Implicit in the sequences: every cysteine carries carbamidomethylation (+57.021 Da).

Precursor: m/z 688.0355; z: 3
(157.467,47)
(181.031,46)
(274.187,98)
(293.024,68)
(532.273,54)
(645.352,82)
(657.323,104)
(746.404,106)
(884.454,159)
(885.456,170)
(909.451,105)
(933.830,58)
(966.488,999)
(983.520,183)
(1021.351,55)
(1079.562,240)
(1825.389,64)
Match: M(ox)PILGEINVIGYTLEEVR
Conf.: 99%
Formula: C92H152N22O29S
Explained intensity: 87%
Bonds covered: 9 of 17
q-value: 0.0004
Annotated peaks: 274.187 (y2) | 532.273 (y4) | 645.352 (y5) | 657.323 (b6) | 746.404 (y6) | 884.454 (b8) | 885.456 (b8+i) | 909.451 (y7) | 966.488 (y8) | 983.520 (b9) | 1079.562 (y9)

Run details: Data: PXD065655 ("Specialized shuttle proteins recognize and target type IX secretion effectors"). Species of origin: Flavobacterium johnsoniae. Digestion enzyme: trypsin. MS used: Q Exactive Plus. Fragment m/z values are singly charged equivalents where a charge could be assigned, and as recorded otherwise.